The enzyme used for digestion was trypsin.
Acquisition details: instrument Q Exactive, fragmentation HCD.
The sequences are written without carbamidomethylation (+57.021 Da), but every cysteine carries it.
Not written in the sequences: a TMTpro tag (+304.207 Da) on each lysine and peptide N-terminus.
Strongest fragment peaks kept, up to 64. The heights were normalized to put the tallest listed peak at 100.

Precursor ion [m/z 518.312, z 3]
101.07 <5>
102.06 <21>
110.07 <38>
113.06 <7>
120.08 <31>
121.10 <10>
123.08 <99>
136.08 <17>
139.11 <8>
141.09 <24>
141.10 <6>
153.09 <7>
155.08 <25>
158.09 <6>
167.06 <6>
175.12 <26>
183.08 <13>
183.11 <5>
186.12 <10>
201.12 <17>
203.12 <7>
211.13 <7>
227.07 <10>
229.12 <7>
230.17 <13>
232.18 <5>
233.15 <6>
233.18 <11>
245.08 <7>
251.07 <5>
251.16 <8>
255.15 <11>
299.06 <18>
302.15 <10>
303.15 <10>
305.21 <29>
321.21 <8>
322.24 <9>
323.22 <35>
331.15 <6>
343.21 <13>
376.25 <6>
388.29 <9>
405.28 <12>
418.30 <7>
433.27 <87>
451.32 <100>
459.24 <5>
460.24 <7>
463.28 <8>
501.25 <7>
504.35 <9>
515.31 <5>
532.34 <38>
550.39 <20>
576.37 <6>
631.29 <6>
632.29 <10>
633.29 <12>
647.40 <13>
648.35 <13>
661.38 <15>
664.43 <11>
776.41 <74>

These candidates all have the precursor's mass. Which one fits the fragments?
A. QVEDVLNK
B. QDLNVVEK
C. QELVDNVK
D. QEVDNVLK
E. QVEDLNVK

E, QVEDLNVK.

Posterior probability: 99%
Fragment annotation:
101.07,imm Q
102.06,imm E
305.21,tag ion
405.28,a1
433.27,b1
451.32,y1
504.35,a2
515.31,b2-17
532.34,b2
550.39,y2
647.40,y3-17
661.38,b3
664.43,y3
776.41,b4